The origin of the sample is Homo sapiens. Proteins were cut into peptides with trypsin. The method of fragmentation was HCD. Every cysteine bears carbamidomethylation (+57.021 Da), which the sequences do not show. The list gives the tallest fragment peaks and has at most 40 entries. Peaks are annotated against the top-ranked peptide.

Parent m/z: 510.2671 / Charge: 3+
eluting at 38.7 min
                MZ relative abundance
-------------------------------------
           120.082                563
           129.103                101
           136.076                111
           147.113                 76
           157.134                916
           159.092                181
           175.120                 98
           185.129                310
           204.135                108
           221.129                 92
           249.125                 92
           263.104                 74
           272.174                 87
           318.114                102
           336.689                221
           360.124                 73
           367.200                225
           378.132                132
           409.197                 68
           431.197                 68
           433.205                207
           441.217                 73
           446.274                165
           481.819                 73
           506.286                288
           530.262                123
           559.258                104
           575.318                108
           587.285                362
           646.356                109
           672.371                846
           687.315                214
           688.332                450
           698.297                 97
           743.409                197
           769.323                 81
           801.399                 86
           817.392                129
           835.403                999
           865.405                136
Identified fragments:
y1 +R	175.120
y4 +ATV	446.274
y5 +E	575.318
y6 +P	672.371
y6^2	336.689
y7 +A	743.409
b3 +MAD	318.114
b4 +L	431.197
b5 +Q	559.258
b6 +Q	687.315
Potential peptides: {"MADLQQVAPEATVR": 0.99}
Chemical formula: C64H109N19O22S
Calculated monoisotopic mass: 1527.7715 Da
Precursor error: +5.2 ppm
From protein: Divergent protein kinase domain 1B (DIPK1B, Q5VUD6)
Protein's organism: Homo sapiens
Measured neutral mass: 1527.779 Da
Residues whose order the peaks leave open: M1-D3, A11-V13